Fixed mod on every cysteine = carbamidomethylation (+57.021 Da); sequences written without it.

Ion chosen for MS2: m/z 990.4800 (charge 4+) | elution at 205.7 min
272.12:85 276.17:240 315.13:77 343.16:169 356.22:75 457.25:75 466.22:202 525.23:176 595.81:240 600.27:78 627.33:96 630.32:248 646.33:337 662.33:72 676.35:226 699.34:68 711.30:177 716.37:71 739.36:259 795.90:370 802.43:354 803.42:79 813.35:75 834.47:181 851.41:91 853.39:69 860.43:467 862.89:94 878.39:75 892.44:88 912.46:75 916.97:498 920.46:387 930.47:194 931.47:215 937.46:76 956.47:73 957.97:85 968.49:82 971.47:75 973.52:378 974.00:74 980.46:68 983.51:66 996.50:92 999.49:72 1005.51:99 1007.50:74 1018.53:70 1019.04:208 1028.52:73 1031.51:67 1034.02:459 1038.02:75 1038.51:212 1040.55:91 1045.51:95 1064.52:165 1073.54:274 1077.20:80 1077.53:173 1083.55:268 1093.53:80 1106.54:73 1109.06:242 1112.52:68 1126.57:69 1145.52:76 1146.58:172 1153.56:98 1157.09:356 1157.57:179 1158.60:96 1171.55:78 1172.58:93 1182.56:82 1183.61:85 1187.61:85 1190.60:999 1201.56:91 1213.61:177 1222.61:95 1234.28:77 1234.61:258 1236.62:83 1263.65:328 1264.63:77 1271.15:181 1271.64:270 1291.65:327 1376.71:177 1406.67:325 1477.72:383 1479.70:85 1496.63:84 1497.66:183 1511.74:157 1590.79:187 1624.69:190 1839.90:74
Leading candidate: EEGGENLDQAREDAQVAAEILEIADTPSGDKTSLETR at M+1
Est. probability: 0.90
Could also be: nothing close
Bonds covered: 18 of 36
Protein: Annexin A6 (ANXA6, P08133)
Protein positions: 510-546
Measured neutral mass: 3957.891 Da (M+1 peak)
Order not fixed by the main ion series: E1-L7, D8-R11, E12-A14, S28-D30, K31-E35, T36-R37
Assigned peaks:
276.17,y2
834.47,y7
1093.53,y10
1190.60,y11
595.81,y11^2
1291.65,y12
646.33,y12^2
1406.67,y13
1477.72,y14
739.36,y14^2
1590.79,y15
795.90,y15^2
860.43,y16^2
916.97,y17^2
973.52,y18^2
1038.02,y19^2
1073.54,y20^2
1109.06,y21^2
1158.60,y22^2
1222.61,y23^2
920.46,y26^3
1077.20,y30^3
600.27,b11^2
931.47,y8-H2O
1172.58,y11-H2O
851.41,y16-H2O^2
1064.52,y20-H2O^2
1213.61,y23-H2O^2
711.30,b7-H2O
1496.63,b14-H2O
1624.69,b15-H2O
862.89,b16-NH3^2
272.12,int(AAE)
315.13,int(DQA)
343.16,int(NLD)
356.22,int(EIL)
1038.51,y19^2 isotope
1077.53,y30^3 isotope

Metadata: The sample analysed here came from Homo sapiens. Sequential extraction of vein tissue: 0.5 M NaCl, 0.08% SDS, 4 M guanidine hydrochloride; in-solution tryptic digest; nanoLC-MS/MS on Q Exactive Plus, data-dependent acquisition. Conditions of this sample: material: saphenous vein tissue; clinical group: varicose vein; extract: 0.5 M NaCl extract. Digestion: trypsin. For these spectra the fragmentation method was HCD.